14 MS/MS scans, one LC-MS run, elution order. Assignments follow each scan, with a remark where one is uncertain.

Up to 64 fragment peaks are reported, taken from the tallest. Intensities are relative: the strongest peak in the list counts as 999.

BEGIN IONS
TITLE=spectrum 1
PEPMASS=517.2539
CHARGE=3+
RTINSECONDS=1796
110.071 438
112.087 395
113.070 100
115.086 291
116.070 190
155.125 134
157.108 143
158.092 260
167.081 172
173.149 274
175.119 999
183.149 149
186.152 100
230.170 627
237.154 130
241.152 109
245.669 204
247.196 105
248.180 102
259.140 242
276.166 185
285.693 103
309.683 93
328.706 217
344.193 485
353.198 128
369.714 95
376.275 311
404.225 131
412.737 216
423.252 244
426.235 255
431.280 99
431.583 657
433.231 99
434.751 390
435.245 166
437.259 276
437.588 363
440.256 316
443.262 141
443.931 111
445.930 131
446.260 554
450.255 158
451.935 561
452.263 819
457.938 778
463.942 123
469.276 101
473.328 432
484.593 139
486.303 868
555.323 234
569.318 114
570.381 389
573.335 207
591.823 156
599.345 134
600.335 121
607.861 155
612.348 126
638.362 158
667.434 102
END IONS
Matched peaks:
175.119 → y1+
276.166 → y2+
486.303 → y4+
573.335 → y5+
157.108 → y1-H2O+
158.092 → y1-NH3+
259.140 → y2-NH3+
469.276 → y4-NH3+
555.323 → y5-H2O+
450.255 → y8-H3PO4++
484.593 → parent-H3PO4+++
112.087 → imm R-NH3
230.170 → intact tag
Candidate: (tmt)-S(ph)RSRT(ph)SPITR
Estimated probability: 30%
Other possibilities: (tmt)-S(ph)RSRTS(ph)PITR (25%); (tmt)-SRSRT(ph)S(ph)PITR (20%); (tmt)-SRS(ph)RT(ph)SPITR (10%)
The doubt is over which residue is modified.

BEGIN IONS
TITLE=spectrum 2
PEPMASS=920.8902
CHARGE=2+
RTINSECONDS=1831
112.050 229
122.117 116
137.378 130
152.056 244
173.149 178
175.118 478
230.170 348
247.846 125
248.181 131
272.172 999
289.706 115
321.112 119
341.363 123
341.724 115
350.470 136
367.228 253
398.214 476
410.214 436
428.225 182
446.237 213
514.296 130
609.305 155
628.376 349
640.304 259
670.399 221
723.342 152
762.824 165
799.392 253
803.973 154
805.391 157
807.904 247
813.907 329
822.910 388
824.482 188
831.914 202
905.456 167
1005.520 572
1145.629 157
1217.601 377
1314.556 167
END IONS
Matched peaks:
175.118 → y1+
272.172 → y2+
367.228 → b1+
514.296 → b2+
670.399 → b3+
428.225 → y4-H3PO4+
640.304 → y6-H3PO4+
905.456 → b5-NH3+
1005.520 → b6-H3PO4+
1217.601 → b8-H3PO4+
609.305 → b8-H3PO4++
230.170 → intact tag
Candidate: (tmt)-HFRHDT(ph)PDSS(ph)PR
Estimated probability: 90%
Other possibilities: (tmt)-HFRHDT(ph)PDS(ph)SPR (10%)
The doubt is over which residue is modified.

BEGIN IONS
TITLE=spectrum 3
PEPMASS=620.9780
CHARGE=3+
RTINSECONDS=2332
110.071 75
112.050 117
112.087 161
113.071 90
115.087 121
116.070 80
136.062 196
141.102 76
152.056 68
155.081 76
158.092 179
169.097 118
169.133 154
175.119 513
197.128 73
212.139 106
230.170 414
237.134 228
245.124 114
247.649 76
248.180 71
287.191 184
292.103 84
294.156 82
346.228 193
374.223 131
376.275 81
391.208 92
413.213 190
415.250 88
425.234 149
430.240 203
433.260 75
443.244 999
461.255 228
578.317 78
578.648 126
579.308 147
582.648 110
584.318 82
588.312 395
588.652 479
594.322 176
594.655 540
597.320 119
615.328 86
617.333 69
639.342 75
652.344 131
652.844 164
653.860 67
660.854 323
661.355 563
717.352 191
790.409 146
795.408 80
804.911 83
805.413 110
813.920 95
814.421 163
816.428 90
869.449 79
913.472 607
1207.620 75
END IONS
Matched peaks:
175.119 → y1+
430.240 → y4+
588.312 → y6+
717.352 → y7+
816.428 → y8+
913.472 → y9+
660.854 → y13++
287.191 → b1+
374.223 → b2+
158.092 → y1-NH3+
245.124 → y2-NH3+
413.213 → y4-NH3+
652.344 → y13-NH3++
443.244 → b3-H3PO4+
597.320 → b5-H3PO4+
346.228 → a2+
141.102 → PA-CO internal
155.081 → PG internal
169.097 → PA internal
169.133 → PV-CO internal
197.128 → PV internal
112.087 → imm R-NH3
230.170 → intact tag
652.844 → y13-NH3++ iso1
Candidate: (tmt)-GSS(ph)PGPRPVEGTPASR
Estimated probability: 99%
Other possibilities: none

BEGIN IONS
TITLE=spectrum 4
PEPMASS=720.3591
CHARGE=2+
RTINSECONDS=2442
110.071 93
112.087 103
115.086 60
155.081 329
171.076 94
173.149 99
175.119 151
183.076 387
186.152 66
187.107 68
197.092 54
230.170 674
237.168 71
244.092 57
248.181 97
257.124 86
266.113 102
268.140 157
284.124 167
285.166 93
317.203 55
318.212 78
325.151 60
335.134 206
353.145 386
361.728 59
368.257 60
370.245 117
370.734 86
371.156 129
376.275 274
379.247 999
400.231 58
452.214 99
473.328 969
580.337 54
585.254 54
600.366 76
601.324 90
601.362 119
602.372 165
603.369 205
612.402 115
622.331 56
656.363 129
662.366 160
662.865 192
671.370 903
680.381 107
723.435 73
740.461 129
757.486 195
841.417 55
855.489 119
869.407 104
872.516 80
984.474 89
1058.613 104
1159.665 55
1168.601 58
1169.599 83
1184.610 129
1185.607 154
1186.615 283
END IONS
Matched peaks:
376.275 → y1+
473.328 → y2+
757.486 → y4+
872.516 → y5+
1058.613 → y7+
1159.665 → y8+
580.337 → y8++
612.402 → y3-NH3+
740.461 → y4-NH3+
855.489 → y5-NH3+
183.076 → b2-H3PO4+
284.124 → b3-H3PO4+
371.156 → b4-H3PO4+
585.254 → b6-H3PO4+
869.407 → b8-H3PO4+
671.370 → parent-H3PO4++
112.087 → imm R-NH3
230.170 → intact tag
Candidate: (ac)-S(ph)ATSVDQRPK(tmt)
Estimated probability: 95%
Other possibilities: none

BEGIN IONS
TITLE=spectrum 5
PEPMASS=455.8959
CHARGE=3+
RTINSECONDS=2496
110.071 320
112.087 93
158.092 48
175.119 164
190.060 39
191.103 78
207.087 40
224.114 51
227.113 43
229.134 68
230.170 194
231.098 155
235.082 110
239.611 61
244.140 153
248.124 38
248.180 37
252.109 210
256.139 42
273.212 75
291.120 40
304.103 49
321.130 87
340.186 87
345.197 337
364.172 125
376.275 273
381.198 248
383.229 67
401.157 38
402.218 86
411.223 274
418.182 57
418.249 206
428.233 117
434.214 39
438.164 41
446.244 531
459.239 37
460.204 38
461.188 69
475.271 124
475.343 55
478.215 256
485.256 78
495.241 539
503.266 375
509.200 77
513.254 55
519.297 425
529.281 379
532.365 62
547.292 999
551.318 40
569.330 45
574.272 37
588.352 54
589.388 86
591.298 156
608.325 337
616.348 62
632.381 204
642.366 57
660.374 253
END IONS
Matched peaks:
175.119 → y1+
345.197 → b1+
446.244 → b2+
547.292 → b3+
660.374 → b4+
158.092 → y1-NH3+
244.140 → y2-H3PO4+
381.198 → y3-H3PO4+
191.103 → y3-H3PO4++
495.241 → y4-H3PO4+
248.124 → y4-H3PO4++
608.325 → y5-H3PO4+
428.233 → b2-H2O+
529.281 → b3-H2O+
642.366 → b4-H2O+
418.249 → a2+
519.297 → a3+
632.381 → a4+
224.114 → NH-CO internal
252.109 → NH internal
110.071 → imm H
112.087 → imm R-NH3
230.170 → intact tag
Candidate: (tmt)-DTTIINHS(ph)R
Estimated probability: 99%
Other possibilities: none

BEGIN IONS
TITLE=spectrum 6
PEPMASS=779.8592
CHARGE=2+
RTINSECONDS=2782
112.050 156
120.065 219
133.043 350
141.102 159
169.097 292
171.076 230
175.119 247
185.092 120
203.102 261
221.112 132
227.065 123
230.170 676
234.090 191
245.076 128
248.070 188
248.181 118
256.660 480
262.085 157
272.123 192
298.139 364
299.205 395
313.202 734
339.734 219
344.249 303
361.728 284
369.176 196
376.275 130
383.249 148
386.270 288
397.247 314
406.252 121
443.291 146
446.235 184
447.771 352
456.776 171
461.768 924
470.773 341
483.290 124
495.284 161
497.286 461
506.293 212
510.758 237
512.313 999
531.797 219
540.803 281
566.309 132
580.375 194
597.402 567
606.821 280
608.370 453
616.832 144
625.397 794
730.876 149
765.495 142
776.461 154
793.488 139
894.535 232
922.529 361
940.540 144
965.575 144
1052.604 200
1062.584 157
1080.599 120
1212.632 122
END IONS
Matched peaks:
120.065 → y1+
221.112 → y2+
386.270 → b1+
443.291 → b2+
446.235 → b6++
510.758 → b7++
203.102 → y2-H2O+
512.313 → b3-H3PO4+
625.397 → b4-H3PO4+
793.488 → b6-H3PO4+
397.247 → b6-H3PO4++
922.529 → b7-H3PO4+
461.768 → b7-H3PO4++
497.286 → b8-H3PO4++
1080.599 → b9-H3PO4+
540.803 → b9-H3PO4++
730.876 → parent-H3PO4++
272.123 → AEA internal
298.139 → PAE internal
369.176 → PAEA internal
133.043 → imm C(cam)
230.170 → intact tag
Candidate: (tmt)-RGS(ph)LPAEASC(cam)TT
Estimated probability: 99%
Other possibilities: none

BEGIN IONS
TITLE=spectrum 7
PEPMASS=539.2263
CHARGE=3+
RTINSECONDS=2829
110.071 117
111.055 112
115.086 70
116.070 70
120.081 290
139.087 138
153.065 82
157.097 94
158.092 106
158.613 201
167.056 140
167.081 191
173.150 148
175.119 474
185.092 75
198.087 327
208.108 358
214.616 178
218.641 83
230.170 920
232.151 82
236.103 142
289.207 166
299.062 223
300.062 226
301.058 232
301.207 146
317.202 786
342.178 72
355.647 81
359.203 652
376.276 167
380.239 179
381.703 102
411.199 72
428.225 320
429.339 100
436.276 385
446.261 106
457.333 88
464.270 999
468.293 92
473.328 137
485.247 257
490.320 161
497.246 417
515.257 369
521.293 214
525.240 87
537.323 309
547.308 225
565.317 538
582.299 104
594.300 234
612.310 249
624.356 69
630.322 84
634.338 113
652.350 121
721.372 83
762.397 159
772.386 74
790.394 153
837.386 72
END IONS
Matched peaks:
175.119 → y1+
359.203 → y3+
355.647 → y6++
317.202 → b1+
464.270 → b2+
565.317 → b3+
652.350 → b4+
158.092 → y1-NH3+
342.178 → y3-NH3+
428.225 → y4-H3PO4+
214.616 → y4-H3PO4++
515.257 → y5-H3PO4+
612.310 → y6-H3PO4+
446.261 → b2-H2O+
547.308 → b3-H2O+
634.338 → b4-H2O+
721.372 → b5-H2O+
289.207 → a1+
436.276 → a2+
537.323 → a3+
624.356 → a4+
157.097 → PS-CO internal
167.081 → PS-H2O internal
185.092 → PS internal
120.081 → imm F
230.170 → intact tag
Candidate: (tmt)-SFTSSS(ph)PSS(ph)PSR
Estimated probability: 80%
Other possibilities: (tmt)-SFTSS(ph)SPSS(ph)PSR (15%)
The doubt is over which residue is modified.

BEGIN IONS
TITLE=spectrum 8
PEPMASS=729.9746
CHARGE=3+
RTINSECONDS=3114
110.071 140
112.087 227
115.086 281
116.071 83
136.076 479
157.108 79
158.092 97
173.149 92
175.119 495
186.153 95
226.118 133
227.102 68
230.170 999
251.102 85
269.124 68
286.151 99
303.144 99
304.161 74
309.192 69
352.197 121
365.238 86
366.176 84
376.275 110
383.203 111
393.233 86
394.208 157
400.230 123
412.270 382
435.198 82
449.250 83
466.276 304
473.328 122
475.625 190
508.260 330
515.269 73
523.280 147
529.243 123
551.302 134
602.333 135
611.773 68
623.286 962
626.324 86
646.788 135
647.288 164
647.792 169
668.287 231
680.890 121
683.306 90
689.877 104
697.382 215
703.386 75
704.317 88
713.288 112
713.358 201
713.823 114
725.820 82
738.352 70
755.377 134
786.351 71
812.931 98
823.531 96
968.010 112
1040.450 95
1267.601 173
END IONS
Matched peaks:
175.119 → y1+
304.161 → y2+
393.233 → b1+
508.260 → b2+
623.286 → b3+
786.351 → b4+
529.243 → b6++
668.287 → b8++
157.108 → y1-H2O+
158.092 → y1-NH3+
286.151 → y2-H2O+
755.377 → y6-H3PO4+
1040.450 → b6-NH3+
365.238 → a1+
383.203 → PER internal
435.198 → DYR internal
112.087 → imm R-NH3
136.076 → imm Y
230.170 → intact tag
Candidate: (tmt)-YDDYRDYDS(ph)PERER
Estimated probability: 99%
Other possibilities: none

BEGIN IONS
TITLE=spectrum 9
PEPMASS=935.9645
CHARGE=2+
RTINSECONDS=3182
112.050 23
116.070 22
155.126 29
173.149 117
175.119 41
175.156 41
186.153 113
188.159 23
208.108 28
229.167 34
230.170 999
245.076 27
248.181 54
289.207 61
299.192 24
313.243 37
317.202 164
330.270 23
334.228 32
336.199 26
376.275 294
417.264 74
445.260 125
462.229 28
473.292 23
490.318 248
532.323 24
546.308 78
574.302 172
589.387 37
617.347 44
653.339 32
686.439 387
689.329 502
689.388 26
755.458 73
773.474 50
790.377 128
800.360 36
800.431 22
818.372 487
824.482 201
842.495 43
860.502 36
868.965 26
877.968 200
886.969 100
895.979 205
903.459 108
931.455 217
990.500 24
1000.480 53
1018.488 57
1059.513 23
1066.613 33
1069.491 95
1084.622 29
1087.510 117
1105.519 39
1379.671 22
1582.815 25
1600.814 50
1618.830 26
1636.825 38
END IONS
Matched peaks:
376.275 → y1+
490.318 → y2+
589.387 → y3+
686.439 → y4+
317.202 → b1+
445.260 → b2+
574.302 → b3+
689.329 → b4+
818.372 → b5+
931.455 → b6+
1018.488 → b7+
473.292 → y2-NH3+
755.458 → y5-H3PO4+
842.495 → y6-H3PO4+
462.229 → y6-NH3++
1084.622 → y8-H3PO4+
800.360 → b5-H2O+
1000.480 → b7-H2O+
1087.510 → b8-H3PO4+
289.207 → a1+
417.264 → a2+
546.308 → a3+
790.377 → a5+
903.459 → a6+
886.969 → parent-H3PO4++
245.076 → ED internal
230.170 → intact tag
Candidate: (tmt)-SQEDEISS(ph)PVNK(tmt)
Estimated probability: 90%
Other possibilities: (tmt)-SQEDEIS(ph)SPVNK(tmt) (10%)
The doubt is over which residue is modified.

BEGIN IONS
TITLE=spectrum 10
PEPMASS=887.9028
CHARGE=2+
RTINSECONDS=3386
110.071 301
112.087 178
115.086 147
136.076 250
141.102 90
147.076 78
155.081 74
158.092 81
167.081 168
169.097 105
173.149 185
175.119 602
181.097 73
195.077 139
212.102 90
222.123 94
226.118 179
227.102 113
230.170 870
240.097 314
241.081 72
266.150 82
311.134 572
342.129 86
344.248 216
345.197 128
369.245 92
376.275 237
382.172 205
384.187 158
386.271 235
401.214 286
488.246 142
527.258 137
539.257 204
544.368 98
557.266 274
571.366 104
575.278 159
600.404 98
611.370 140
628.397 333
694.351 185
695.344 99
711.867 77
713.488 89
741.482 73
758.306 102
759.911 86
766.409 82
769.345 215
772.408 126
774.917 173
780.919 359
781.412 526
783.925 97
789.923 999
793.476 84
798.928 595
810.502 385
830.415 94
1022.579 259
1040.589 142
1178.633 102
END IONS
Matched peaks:
175.119 → y1+
401.214 → y3+
488.246 → y4+
386.271 → b1+
628.397 → b3+
741.482 → b4+
158.092 → y1-NH3+
384.187 → y3-NH3+
557.266 → y5-H3PO4+
769.345 → y7-H3PO4+
611.370 → b3-NH3+
810.502 → b5-H3PO4+
1022.579 → b7-H3PO4+
600.404 → a3+
713.488 → a4+
112.087 → imm R-NH3
230.170 → intact tag
Candidate: (tmt)-RLEIS(ph)PDS(ph)SPER
Estimated probability: 90%
Other possibilities: (tmt)-RLEIS(ph)PDSS(ph)PER (5%)
The doubt is over which residue is modified.

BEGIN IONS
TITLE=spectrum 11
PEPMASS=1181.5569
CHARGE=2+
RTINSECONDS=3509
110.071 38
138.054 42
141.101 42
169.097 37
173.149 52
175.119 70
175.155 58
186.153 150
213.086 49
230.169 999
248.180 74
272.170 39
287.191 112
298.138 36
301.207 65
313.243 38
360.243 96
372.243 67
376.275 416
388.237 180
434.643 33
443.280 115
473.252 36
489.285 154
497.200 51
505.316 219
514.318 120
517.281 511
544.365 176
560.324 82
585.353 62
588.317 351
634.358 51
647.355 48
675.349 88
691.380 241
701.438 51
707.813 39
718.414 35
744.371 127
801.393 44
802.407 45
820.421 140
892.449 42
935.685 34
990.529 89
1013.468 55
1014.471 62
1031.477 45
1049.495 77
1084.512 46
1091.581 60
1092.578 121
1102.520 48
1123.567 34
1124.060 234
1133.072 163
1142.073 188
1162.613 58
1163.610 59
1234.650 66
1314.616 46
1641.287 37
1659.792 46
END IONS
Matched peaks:
376.275 → y1+
505.316 → y2+
634.358 → y3+
691.380 → y4+
820.421 → y5+
990.529 → y7+
1091.581 → y8+
1162.613 → y9+
287.191 → b1+
388.237 → b2+
517.281 → b3+
588.317 → b4+
675.349 → b5+
802.407 → y5-H2O+
744.371 → b6-H3PO4+
801.393 → b7-H3PO4+
1031.477 → b9-H3PO4+
1102.520 → b10-H3PO4+
360.243 → a2+
489.285 → a3+
560.324 → a4+
647.355 → a5+
230.169 → intact tag
1163.610 → y9+ iso1
Candidate: (tmt)-GTEASS(ph)GTEAATGLEGEEK(tmt)
Estimated probability: 70%
Other possibilities: (tmt)-GTEASSGT(ph)EAATGLEGEEK(tmt) (25%)
The doubt is over which residue is modified.

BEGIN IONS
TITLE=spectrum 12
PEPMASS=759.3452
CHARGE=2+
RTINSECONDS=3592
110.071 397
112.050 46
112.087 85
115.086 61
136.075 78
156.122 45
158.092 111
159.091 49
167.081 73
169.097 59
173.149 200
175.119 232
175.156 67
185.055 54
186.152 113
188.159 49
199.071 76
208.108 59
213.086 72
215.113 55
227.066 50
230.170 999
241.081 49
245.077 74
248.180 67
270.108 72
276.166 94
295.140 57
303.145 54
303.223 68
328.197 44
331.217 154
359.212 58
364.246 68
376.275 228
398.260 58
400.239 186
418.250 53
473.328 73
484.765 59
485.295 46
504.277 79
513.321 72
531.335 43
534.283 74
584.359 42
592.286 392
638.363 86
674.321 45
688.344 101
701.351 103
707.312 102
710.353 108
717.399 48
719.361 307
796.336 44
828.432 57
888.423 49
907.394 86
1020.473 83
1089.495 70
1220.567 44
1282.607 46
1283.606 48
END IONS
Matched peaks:
175.119 → y1+
592.286 → y5+
707.312 → y6+
907.394 → y8+
1020.473 → y9+
331.217 → b1+
158.092 → y1-NH3+
215.113 → y2-NH3+
328.197 → y3-NH3+
1089.495 → y10-H3PO4+
400.239 → b2-H3PO4+
513.321 → b3-H3PO4+
584.359 → b4-H3PO4+
828.432 → b6-H3PO4+
303.223 → a1+
710.353 → parent-H3PO4++
112.087 → imm R-NH3
230.170 → intact tag
Candidate: (tmt)-TS(ph)LAEDSC(cam)LGR
Estimated probability: 99%
Other possibilities: none

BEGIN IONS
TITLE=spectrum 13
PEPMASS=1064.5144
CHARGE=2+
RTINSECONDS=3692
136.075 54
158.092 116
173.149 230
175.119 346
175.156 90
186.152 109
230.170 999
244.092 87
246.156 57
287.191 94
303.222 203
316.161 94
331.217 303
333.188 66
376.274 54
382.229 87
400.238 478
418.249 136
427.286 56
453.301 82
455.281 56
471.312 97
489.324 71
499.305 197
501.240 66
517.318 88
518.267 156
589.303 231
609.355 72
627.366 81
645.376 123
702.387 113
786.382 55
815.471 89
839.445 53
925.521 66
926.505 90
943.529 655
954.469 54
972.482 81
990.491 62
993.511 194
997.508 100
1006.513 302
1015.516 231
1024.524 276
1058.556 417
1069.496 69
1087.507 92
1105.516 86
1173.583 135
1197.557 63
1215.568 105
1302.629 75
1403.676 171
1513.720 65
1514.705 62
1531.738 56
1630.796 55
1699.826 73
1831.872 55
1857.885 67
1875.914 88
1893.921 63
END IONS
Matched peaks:
175.119 → y1+
246.156 → y2+
333.188 → y3+
518.267 → y5+
589.303 → y6+
702.387 → y7+
815.471 → y8+
943.529 → y9+
1058.556 → y10+
1173.583 → y11+
1302.629 → y12+
1403.676 → y13+
1531.738 → y14+
1630.796 → y15+
331.217 → b1+
158.092 → y1-NH3+
316.161 → y3-NH3+
501.240 → y5-NH3+
925.521 → y9-H2O+
926.505 → y9-NH3+
1513.720 → y14-H2O+
1514.705 → y14-NH3+
1699.826 → y16-H3PO4+
400.238 → b2-H3PO4+
499.305 → b3-H3PO4+
627.366 → b4-H3PO4+
972.482 → b7-H3PO4+
1087.507 → b8-H3PO4+
1215.568 → b9-H3PO4+
303.222 → a1+
1015.516 → parent-H3PO4++
244.092 → DQ internal
230.170 → intact tag
Candidate: (tmt)-TS(ph)VQTEDDQLIAGQSAR
Estimated probability: 70%
Other possibilities: (tmt)-TSVQT(ph)EDDQLIAGQSAR (30%)
The doubt is over which residue is modified.

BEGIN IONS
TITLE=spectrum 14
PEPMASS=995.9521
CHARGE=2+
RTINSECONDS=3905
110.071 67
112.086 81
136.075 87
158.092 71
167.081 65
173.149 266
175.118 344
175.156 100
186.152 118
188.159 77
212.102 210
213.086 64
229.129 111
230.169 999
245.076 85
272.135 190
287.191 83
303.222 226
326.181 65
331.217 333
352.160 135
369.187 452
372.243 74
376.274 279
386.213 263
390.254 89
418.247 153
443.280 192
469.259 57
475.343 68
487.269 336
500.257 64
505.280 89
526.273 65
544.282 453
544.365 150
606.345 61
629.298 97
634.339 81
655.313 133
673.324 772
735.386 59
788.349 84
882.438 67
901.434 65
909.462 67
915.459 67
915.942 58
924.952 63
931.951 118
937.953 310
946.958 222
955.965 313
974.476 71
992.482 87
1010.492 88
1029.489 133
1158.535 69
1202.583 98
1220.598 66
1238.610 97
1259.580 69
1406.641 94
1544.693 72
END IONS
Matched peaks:
175.118 → y1+
386.213 → y3+
544.282 → y5+
673.324 → y6+
788.349 → y7+
901.434 → y8+
1029.489 → y9+
1158.535 → y10+
1259.580 → y11+
1406.641 → y12+
331.217 → b1+
418.247 → b2+
158.092 → y1-NH3+
272.135 → y2-NH3+
369.187 → y3-NH3+
526.273 → y5-H2O+
655.313 → y6-H2O+
634.339 → b4-H3PO4+
735.386 → b5-H3PO4+
992.482 → b7-H3PO4+
1220.598 → b9-H3PO4+
303.222 → a1+
390.254 → a2+
946.958 → parent-H3PO4++
212.102 → PN internal
245.076 → DE internal
112.086 → imm R-NH3
230.169 → intact tag
Candidate: (tmt)-TSS(ph)FTEQLDEGTPNR
Estimated probability: 70%
Other possibilities: (tmt)-TSSFT(ph)EQLDEGTPNR (25%)
The doubt is over which residue is modified.

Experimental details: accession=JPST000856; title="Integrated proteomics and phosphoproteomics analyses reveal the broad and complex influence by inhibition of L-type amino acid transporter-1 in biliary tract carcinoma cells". The material is from Homo sapiens. Cells treated with JPH203 for 1 day; proteins digested, TMT-labelled, phosphopeptides enriched by immobilized metal affinity chromatography (IMAC) or whole proteome analysed; fractionated; LC-MS/MS on Q Exactive with MS2-based TMT quantitation. Sample conditions: strain: HuCCT1; material: biliary tract cancer cells; extract: IMAC phosphopeptide enrichment. Protein cleavage by trypsin. Acquisition instrument: Q Exactive.